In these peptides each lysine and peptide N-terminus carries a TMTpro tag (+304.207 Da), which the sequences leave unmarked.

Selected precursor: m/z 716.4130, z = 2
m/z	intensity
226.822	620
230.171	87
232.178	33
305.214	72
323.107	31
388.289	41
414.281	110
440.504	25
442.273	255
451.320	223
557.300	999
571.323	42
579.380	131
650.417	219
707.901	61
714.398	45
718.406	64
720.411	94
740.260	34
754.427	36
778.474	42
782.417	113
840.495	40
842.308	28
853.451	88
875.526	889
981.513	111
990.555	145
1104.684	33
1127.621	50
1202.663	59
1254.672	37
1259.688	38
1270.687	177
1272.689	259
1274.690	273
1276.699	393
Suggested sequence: HDPQAQK
Certainty: firm
Elemental formula: C50[13C]14H104N14[15N]4O18; Precursor error: -0.9 ppm; Share of listed intensity explained: 58%; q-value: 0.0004; Residues whose order the peaks leave open: none
Peak assignments: 305.214 tag ion | 414.281 a(1) | 442.273 b(1) | 451.320 y(1) | 557.300 b(2) | 579.380 y(2) | 650.417 y(3) | 707.901 parent-NH3^2 | 778.474 y(4) | 782.417 b(4) | 853.451 b(5) | 875.526 y(5) | 981.513 b(6) | 990.555 y(6)

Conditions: The digest was prepared with trypsin. Measurements were performed with Orbitrap Fusion Lumos as the instrument.